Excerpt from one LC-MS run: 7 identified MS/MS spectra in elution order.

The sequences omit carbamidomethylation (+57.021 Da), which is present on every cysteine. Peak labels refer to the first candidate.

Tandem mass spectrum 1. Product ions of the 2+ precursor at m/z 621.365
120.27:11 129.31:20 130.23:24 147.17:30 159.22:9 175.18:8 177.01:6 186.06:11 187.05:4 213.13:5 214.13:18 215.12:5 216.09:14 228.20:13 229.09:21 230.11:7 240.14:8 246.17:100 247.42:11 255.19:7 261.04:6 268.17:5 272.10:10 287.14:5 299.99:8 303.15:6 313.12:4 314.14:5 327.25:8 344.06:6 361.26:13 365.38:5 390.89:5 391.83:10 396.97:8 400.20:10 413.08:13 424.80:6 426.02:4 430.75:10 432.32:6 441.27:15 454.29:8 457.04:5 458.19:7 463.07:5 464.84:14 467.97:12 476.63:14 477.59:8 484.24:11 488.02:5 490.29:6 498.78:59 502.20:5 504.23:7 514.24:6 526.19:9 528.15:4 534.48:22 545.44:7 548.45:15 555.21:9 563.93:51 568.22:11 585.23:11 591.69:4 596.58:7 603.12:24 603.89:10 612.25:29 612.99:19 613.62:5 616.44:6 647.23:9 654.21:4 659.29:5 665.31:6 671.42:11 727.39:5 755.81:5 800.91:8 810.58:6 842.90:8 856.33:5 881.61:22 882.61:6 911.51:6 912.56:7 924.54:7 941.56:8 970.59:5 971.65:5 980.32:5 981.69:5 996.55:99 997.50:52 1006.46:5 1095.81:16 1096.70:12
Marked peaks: 147.17 y1, 228.20 y2-H2O, 246.17 y2, 255.19 b2-NH3, 272.10 b2, 361.26 y3, 400.20 b3, 432.32 y4, 441.27 b8^2, 498.78 b9^2, 545.44 y5, 563.93 y10^2, 727.39 y7-H2O, 810.58 b7, 881.61 b8, 882.61 b8 13C, 970.59 y9, 996.55 b9, 997.50 b9 13C
What it could be: {"DRKPVTLADVK": "high"}

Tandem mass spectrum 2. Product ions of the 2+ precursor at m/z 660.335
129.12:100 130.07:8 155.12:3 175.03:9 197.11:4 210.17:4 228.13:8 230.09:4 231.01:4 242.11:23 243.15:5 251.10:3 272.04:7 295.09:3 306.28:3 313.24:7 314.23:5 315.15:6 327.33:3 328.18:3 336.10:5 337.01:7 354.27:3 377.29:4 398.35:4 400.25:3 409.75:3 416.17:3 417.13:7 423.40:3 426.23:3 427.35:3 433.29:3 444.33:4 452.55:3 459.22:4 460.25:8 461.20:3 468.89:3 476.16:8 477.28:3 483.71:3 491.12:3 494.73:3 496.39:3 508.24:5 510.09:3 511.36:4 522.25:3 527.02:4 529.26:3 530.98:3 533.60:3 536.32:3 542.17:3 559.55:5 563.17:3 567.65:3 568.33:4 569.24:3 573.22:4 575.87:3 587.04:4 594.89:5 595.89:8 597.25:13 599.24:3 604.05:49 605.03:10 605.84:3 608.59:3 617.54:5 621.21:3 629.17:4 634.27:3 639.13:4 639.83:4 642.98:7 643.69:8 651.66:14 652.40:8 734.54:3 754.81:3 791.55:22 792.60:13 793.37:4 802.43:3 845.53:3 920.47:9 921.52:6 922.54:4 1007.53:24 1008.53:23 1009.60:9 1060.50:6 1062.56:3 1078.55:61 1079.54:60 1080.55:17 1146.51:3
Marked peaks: 175.03 y1, 242.11 b2, 306.28 y2, 313.24 b3, 377.29 y3, 400.25 b4, 459.22 y4-NH3, 476.16 y4, 477.28 y4 13C, 511.36 b5-H2O, 529.26 b5, 568.33 b6-H2O, 604.05 y11^2, 651.66 parent-H2O^2, 791.55 y7, 792.60 y7 13C, 920.47 y8, 921.52 y8 13C, 1007.53 y9, 1060.50 y10-H2O, 1078.55 y10
What it could be: {"LKASEGEEVAMR": "high"}

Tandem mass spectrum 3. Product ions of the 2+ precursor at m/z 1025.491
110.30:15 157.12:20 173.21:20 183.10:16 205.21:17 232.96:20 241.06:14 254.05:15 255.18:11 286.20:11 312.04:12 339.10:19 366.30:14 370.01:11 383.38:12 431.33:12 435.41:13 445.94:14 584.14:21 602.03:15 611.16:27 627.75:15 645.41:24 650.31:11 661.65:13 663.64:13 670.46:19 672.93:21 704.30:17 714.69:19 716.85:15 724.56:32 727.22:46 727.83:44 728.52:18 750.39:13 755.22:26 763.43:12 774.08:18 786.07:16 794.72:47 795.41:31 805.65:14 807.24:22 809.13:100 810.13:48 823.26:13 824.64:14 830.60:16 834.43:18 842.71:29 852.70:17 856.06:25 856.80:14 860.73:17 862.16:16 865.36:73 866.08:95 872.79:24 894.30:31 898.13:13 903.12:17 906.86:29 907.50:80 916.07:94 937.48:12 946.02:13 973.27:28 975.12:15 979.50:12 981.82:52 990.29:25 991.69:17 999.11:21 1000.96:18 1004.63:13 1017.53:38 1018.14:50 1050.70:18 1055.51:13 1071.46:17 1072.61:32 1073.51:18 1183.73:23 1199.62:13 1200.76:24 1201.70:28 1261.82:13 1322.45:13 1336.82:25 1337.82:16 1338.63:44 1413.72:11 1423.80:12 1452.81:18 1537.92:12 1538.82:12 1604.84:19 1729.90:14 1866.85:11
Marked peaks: 110.30 imm. H, 157.12 a2, 286.20 b3, 435.41 y4, 724.56 y12-H2O^2, 727.22 b13^2, 865.36 b15^2, 979.50 b9, 1050.70 b10, 1071.46 y9, 1199.62 y10, 1336.82 y11, 1337.82 y11 13C, 1452.81 b13
What it could be: {"IATVEAEHQAMRDYITMA": "fairly high"}

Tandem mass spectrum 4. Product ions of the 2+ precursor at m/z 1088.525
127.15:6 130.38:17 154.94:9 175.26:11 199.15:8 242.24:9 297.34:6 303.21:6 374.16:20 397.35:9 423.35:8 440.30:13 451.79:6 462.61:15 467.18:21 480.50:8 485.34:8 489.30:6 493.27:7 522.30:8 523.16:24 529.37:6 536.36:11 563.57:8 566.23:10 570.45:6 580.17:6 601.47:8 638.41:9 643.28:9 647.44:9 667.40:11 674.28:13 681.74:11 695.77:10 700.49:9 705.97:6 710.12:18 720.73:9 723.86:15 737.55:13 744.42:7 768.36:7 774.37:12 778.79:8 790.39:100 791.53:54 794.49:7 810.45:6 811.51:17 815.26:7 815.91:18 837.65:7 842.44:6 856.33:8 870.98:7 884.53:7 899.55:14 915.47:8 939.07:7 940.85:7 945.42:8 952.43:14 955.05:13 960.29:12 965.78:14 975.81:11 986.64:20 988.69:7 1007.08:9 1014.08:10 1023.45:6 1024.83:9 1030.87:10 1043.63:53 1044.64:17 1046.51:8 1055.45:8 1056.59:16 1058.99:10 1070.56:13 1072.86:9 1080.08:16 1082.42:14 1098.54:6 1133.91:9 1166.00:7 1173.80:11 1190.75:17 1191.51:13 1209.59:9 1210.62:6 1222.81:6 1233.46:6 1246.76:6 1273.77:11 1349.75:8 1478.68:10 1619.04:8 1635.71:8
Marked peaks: 175.26 y1, 303.21 y2, 374.16 y3, 570.45 a9, 580.17 b9-H2O, 790.39 y7, 791.53 y7 13C, 810.45 b11-H2O, 915.47 b12, 986.64 y9, 1043.63 y10, 1044.64 y10 13C, 1190.75 y11, 1635.71 y16
What it could be: {"GGSGPGGAGTESAFGPVPGYVAQR": "fairly high"}

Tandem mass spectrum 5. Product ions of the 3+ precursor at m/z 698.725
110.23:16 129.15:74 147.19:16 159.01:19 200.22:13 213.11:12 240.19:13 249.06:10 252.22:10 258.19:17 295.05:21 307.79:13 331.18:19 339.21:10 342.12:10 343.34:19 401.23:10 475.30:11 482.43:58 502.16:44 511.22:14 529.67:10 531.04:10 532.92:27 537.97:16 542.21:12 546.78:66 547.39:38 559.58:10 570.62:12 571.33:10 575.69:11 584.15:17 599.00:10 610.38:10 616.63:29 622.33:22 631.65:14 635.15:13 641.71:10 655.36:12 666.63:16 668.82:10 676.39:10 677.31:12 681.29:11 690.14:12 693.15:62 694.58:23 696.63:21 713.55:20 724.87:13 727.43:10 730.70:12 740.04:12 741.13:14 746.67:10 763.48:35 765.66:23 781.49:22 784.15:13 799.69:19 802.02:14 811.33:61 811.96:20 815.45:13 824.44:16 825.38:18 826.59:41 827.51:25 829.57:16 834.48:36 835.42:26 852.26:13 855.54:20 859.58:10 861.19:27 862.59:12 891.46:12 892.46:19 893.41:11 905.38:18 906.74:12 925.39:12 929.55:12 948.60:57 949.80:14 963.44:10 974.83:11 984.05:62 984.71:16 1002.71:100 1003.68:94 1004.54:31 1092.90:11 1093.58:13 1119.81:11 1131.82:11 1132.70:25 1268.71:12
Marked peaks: 110.23 imm. H, 129.15 y1-H2O, 147.19 y1, 200.22 b2, 258.19 y2-H2O, 482.43 b9^2, 502.16 y10^2, 546.78 b10^2, 616.63 y6, 635.15 y12^2, 666.63 b13^2, 693.15 parent-H2O^3, 713.55 b7, 740.04 b14^2, 763.48 y7, 811.33 b16^2, 826.59 b8, 827.51 b8 13C, 834.48 y8, 891.46 y17^2, 974.83 b19^2 or y19-H2O^2, 1002.71 y10, 1131.82 y11, 1268.71 y12
What it could be: {"KALSELAIHEPAAFAAVVEK": "high"}

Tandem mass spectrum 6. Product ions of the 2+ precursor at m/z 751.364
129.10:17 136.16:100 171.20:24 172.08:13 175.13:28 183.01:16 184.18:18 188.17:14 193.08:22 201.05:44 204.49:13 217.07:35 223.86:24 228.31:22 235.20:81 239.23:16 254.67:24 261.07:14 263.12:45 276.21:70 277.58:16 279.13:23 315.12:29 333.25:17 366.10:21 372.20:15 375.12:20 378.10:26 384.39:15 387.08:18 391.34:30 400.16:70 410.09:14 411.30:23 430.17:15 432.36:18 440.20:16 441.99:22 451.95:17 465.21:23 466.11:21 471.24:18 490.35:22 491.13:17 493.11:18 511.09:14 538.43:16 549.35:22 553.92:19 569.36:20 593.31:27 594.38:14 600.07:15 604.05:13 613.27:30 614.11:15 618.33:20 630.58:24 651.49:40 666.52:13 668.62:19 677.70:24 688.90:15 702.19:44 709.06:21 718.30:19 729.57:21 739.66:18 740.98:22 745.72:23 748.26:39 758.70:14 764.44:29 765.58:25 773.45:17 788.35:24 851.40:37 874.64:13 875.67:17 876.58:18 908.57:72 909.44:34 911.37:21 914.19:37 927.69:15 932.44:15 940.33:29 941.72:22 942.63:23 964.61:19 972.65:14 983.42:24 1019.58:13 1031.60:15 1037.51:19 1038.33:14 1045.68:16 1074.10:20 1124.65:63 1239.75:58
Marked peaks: 136.16 imm. Y, 175.13 y1, 235.20 a2, 263.12 b2, 276.21 y2, 378.10 b3, 391.34 y3, 465.21 b4, 538.43 y4, 651.49 y5, 702.19 y12^2, 764.44 y6, 851.40 y7 or b8, 908.57 y8, 909.44 y8 13C, 964.61 b9, 1037.51 y9, 1038.33 y9 13C, 1124.65 y10, 1239.75 y11
What it could be: {"VYDSEGSLLFDTR": "high"}

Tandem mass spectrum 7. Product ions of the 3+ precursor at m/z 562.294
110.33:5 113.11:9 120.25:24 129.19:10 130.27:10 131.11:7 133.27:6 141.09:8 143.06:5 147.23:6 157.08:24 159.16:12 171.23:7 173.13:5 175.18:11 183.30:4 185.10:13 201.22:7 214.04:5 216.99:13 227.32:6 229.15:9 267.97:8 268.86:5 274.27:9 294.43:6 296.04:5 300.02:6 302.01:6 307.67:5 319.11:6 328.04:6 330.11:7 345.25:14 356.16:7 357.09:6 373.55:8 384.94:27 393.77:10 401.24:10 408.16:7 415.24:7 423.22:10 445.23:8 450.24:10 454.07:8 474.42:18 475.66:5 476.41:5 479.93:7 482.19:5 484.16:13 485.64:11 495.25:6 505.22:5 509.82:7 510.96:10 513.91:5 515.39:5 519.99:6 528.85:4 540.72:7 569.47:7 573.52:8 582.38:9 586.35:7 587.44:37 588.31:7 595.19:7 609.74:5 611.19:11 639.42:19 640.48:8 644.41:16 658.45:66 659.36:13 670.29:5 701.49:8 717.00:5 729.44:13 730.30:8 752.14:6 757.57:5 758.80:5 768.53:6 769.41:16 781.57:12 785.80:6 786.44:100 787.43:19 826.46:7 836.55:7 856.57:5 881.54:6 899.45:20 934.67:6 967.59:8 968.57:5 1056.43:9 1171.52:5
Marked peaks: 120.25 imm. F, 157.08 y1-H2O, 175.18 y1, 274.27 y2, 345.25 y3, 384.94 b7-H2O^2 or y7-H2O^2, 393.77 b7^2 or y7^2, 450.24 b8^2 or y8^2, 474.42 y4, 495.25 b4, 582.38 b5, 587.44 y5, 588.31 y5 13C, 658.45 y6, 659.36 y6 13C, 729.44 b6, 786.44 b7 or y7, 899.45 b8
What it could be: {"HLDESFGIQALEAVR": "high"}

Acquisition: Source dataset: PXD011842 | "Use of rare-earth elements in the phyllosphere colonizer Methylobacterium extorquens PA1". The sample was obtained from Methylorubrum extorquens PA1. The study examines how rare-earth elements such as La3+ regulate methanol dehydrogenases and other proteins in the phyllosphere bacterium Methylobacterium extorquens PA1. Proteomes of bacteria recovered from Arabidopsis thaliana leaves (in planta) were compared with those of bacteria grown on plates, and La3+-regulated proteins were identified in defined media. Sample details: strain: PA1; material: bacterial cells. Protease used: trypsin. Mass spectrometer Orbitrap Fusion, fragmentation HCD. Fragment masses are of low resolution, good to about 0.5 m/z.